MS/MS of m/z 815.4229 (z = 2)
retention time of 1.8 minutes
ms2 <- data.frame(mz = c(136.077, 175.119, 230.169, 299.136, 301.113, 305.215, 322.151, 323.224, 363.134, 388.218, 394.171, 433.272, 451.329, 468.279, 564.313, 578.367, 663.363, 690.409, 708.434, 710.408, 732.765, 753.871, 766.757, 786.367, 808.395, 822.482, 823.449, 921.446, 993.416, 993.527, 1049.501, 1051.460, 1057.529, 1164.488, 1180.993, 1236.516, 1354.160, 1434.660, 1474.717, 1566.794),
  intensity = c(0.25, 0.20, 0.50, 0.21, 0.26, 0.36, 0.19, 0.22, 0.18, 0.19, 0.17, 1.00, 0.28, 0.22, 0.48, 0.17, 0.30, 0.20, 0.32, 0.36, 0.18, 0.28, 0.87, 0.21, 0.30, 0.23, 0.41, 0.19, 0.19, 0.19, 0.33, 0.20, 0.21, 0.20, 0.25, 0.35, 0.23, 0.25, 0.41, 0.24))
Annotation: y1 +K(+304.21) at 451.329, y3 +EQ at 708.434, y4 +D at 823.449, b1 +(+304.21)-Q at 433.272, b2 +M at 564.313, b6 at 1051.460, y3-18 at 690.409, y5-17 at 921.446, y6-17 at 1049.501, tag ion at 305.215
Possible sequences:
1. (+304.21)-QMQDDEQK(+304.21) (99%)
Mods: a TMTpro tag on the N-terminus and a TMTpro tag on K8 | Calculated mass: 1628.8325 Da | Precursor error: -0.8 ppm | Bonds covered: 6 of 7 | Protein: Paralemmin-1 (PALM, O75781) | Organism: Homo sapiens

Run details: The sample derives from Homo sapiens. Conditions of this sample: run type: fraction series; material: spinal cord tissue; extract: high-pH reversed-phase peptide fraction; fraction: 49. Proteins were proteolysed with trypsin. The peptide ions were fragmented by HCD; the mass spectrometer was Orbitrap Astral.